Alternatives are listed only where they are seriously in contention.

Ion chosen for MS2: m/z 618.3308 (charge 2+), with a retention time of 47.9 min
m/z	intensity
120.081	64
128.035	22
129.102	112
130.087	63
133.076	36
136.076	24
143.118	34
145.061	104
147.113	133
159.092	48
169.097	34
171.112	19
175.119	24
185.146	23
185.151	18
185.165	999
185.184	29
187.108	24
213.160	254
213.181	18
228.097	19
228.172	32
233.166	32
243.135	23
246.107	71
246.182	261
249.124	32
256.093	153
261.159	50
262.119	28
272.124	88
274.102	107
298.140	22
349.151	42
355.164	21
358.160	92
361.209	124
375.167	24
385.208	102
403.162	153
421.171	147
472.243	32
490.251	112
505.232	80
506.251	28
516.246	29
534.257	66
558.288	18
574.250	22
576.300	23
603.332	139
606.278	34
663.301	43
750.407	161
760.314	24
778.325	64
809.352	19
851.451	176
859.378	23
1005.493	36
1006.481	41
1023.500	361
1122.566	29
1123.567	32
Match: LVD(cam)TFLEDVK (highly likely, 90%)
Modified residues: carbamidomethylation on D3
Calculated mass: 1234.6445 Da
Backbone bonds with an ion: 9 of 9
From protein: Alpha-1-antiproteinase (SERPINA1, P34955)
Residues: 148-157
Observed mass: 1234.647 Da
Residues whose order the peaks leave open: none
Interpreted peaks:
120.081	64	Imm-F
128.035	22	none
129.102	112	y1-18
130.087	63	y1-17
133.076	36	none
136.076	24	none
143.118	34	none
145.061	104	none
147.113	133	y1
159.092	48	none
169.097	34	none
171.112	19	none
175.119	24	none
185.146	23	none
185.151	18	none
185.165	999	a2
185.184	29	none
187.108	24	none
213.160	254	b2
213.181	18	none
228.097	19	none
228.172	32	y2-18
233.166	32	FL-28 internal
243.135	23	LE internal
246.107	71	D(cam)T-28 internal
246.182	261	y2
249.124	32	TF internal
256.093	153	D(cam)T-18 internal
261.159	50	FL internal
262.119	28	none
272.124	88	VD(cam) internal
274.102	107	D(cam)T internal
298.140	22	none
349.151	42	none
355.164	21	none
358.160	92	LED internal
361.209	124	y3
375.167	24	none
385.208	102	b3
403.162	153	D(cam)TF-18 internal
421.171	147	D(cam)TF internal
472.243	32	y4-18
490.251	112	y4
505.232	80	FLED internal
506.251	28	none
516.246	29	none
534.257	66	D(cam)TFL internal
558.288	18	none
574.250	22	none
576.300	23	none
603.332	139	y5
606.278	34	none
663.301	43	none
750.407	161	y6
760.314	24	none
778.325	64	none
809.352	19	none
851.451	176	y7
859.378	23	none
1005.493	36	y8-18
1006.481	41	y8-17
1023.500	361	y8
1122.566	29	y9
1123.567	32	y9 13C

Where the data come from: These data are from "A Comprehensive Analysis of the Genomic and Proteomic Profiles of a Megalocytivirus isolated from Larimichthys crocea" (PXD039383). Organism of origin: Megalocytivirus sp. Lysis in urea/SDS buffer, reduction with DTT, alkylation with iodoacetamide, acetone precipitation, trypsin digestion, C18 desalting; nanoLC C18 with Q Exactive HF, data-dependent acquisition, m/z 350-1500. Recorded for this sample: strain: FD201807; material: supernatant of virus-infected cells; genome: OQ475017. Cleavage enzyme: trypsin. Fragmentation: HCD; instrument: Q Exactive HF.